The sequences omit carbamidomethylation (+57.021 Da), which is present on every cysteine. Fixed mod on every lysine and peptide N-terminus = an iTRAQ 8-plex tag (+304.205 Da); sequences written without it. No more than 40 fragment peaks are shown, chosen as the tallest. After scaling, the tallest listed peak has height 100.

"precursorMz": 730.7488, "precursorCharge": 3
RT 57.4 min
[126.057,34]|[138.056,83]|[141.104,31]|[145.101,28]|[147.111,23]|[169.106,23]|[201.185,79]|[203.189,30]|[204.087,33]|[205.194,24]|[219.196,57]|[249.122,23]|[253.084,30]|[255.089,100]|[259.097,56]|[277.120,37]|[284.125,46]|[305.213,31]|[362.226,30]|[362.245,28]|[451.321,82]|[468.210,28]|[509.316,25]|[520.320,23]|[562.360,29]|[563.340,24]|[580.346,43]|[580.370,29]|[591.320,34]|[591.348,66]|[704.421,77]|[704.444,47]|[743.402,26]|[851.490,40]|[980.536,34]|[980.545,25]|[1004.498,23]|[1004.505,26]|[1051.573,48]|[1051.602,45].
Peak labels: 451.32 = y1+ | 580.37 = y2+ | 591.35 = b3+ | 704.42 = b4+ | 851.49 = b5+ | 980.54 = b6+ | 1051.57 = b7+ | 562.36 = y2-H2O+ | 563.34 = a3+ | 305.21 = intact tag
Candidate: TNALFEALFEGIEK
Match confidence: 0.99
Elemental formula: C87[13C]14H160N22[15N]2O29
Calculated monoisotopic mass: 2189.2193 Da
Matched intensity: 29%
Precursor neutral mass: 2189.225 Da
Order not fixed by the main ion series: T1-A3, L8-I12

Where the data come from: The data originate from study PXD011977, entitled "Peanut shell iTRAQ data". The biological source of the sample is Arachis hypogaea. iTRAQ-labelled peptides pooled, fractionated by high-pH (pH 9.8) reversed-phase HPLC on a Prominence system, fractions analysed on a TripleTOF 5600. Recorded for this sample: run type: fraction series; material: shell; extract: high-pH reversed-phase peptide fraction; itraq channels: mixed treatment conditions. The digesting enzyme was trypsin. Mass spectrometer used: TripleTOF 5600.